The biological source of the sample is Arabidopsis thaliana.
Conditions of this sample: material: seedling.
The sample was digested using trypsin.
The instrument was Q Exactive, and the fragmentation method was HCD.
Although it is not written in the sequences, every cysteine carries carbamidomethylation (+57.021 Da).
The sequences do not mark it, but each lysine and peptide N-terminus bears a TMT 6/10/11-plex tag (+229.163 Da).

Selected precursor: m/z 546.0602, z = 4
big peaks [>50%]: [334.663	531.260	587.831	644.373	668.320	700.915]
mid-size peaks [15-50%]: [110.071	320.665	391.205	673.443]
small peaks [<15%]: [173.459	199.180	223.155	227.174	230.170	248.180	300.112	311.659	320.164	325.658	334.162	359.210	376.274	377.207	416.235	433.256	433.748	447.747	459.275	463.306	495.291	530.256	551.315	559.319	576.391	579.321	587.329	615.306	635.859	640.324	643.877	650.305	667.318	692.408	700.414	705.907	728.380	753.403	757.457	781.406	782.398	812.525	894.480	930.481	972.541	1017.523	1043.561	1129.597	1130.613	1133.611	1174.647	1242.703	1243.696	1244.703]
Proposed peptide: EGDHIIIGQCRPLSK - 65% or EGDHLIIGQCRPLSK - 35%
I/L variants: identical fragment masses.
Observed mass: 2180.212 Da
Assigned peaks, assuming the first:
y1 376.274
y2 463.306
y3 576.391
y4 673.443
y6(2+) 495.291
y7(2+) 559.319
y8 1174.647
y8(2+) 587.831
y9(2+) 644.373
y10(2+) 700.915
y11(2+) 757.457
b1 359.210
b2 416.235
b3 531.260
b4 668.320
b4(2+) 334.663
b5 781.406
b5(2+) 391.205
b6 894.480
b6(2+) 447.747
y2-H2O(2+) 223.155
y5-NH3 812.525
y6-NH3 972.541
y8-NH3(2+) 579.321
y9-NH3(2+) 635.859
y10-NH3(2+) 692.408
b4-H2O 650.305
b4-H2O(2+) 325.658
a4 640.324
a5 753.403
int. II-CO 199.180
int. II 227.174
H immonium 110.071
tag ion 230.170